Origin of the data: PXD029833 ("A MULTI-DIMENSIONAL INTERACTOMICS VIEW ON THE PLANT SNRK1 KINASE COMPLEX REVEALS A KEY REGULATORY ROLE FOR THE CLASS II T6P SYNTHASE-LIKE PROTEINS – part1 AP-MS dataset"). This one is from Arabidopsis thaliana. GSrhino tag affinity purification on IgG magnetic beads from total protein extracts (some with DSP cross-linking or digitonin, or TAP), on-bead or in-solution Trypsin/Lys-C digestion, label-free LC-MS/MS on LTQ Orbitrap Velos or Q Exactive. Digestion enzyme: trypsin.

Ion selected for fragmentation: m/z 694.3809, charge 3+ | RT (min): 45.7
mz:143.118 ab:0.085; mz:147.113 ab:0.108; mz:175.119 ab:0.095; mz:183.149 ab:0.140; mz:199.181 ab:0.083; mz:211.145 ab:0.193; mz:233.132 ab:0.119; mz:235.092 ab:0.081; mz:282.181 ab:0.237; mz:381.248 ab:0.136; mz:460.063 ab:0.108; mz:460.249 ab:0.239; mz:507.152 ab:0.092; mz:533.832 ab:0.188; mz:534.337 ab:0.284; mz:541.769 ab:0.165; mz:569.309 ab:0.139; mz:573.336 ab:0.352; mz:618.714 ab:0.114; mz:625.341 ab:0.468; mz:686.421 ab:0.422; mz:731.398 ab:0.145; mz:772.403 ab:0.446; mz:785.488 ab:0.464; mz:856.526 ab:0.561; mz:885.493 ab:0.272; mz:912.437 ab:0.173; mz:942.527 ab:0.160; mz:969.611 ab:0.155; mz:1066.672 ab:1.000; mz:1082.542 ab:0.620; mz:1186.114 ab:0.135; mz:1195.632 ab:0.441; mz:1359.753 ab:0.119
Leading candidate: RIPSDLDDLGLLFGGGLHGK via the M+1 peak
Conf.: 90%
Modifications: none; Theoretical neutral mass: 2079.1113 Da; Intensity explained: 34%; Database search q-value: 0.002; Measured neutral mass: 2080.121 Da (M+1 peak)
Peak identities:
147.113	y1
175.119	b3-H2O^2
541.769	b10^2
569.309	b5
625.341	y7
772.403	y8
885.493	y9
912.437	b8
1082.542	b10
1195.632	b11